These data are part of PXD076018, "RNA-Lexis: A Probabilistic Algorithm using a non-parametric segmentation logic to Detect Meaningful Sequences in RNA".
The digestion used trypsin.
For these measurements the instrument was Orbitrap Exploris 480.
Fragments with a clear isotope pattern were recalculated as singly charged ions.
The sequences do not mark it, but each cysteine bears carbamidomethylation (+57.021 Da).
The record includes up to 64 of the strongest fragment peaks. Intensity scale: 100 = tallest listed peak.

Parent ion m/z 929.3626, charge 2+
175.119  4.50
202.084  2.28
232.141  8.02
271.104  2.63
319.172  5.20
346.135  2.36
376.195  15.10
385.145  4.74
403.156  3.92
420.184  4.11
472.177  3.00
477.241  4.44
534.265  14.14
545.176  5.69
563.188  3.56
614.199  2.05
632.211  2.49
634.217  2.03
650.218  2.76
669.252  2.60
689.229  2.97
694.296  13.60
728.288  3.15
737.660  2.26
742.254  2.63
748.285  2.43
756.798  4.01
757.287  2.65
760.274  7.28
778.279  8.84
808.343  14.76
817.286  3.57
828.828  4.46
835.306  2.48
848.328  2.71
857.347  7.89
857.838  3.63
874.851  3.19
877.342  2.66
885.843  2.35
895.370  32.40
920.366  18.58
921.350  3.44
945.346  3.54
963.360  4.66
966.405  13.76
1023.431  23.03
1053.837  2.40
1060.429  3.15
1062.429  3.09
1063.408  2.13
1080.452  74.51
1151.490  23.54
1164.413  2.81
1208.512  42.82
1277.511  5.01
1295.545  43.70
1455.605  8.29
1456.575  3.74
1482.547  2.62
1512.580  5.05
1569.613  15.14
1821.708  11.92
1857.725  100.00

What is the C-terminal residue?
Arginine, i.e. R.

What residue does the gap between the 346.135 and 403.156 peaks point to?
The spacing of 57.021 matches glycine (G), whose residue mass is 57.021.

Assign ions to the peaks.
1857.725 = prec, 1080.452 = y12, 1295.545 = y15, 1208.512 = y14, 895.370 = y9, 1151.490 = y13, 1023.431 = y11, 920.366 = prec-H2O 2+, 1569.613 = y18, 376.195 = y4, 808.343 = y8, 534.265 = y6, 966.405 = y10, 694.296 = y7, 778.279 = b10, 232.141 = y2, 857.347 = y20 2+, 760.274 = b10-H2O, 545.176 = b7-H2O, 319.172 = y3, 1512.580 = y17, 385.145 = b6-H2O, 963.360 = b13, 175.119 = y1, 828.828 = y19 2+, 477.241 = y5, 756.798 = y17 2+, 403.156 = b6, 817.286 = b11-H2O, 563.188 = b7, 945.346 = b13-H2O, 728.288 = y16 2+, 1062.429 = y12-H2O, 689.229 = b9-H2O, 650.218 = b8, 848.328 = y20-H2O 2+, 271.104 = b4-H2O, 1482.547 = b18, 632.211 = b8-H2O, 835.306 = b11, 748.285 = y17-NH3 2+, 346.135 = b5, 885.843 = y21 2+, 202.084 = b3

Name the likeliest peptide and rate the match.
SGGSGGCSGAGGASNCGTGSGR, firm

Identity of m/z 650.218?
Ion: b8. m/z: 650.218. Corresponds to the first 8 residues (SGGSGGCS), charge 1+.

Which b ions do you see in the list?
b3, b5, b6, b7, b8, b10, b11, b13 and b18.

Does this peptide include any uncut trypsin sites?
None were missed.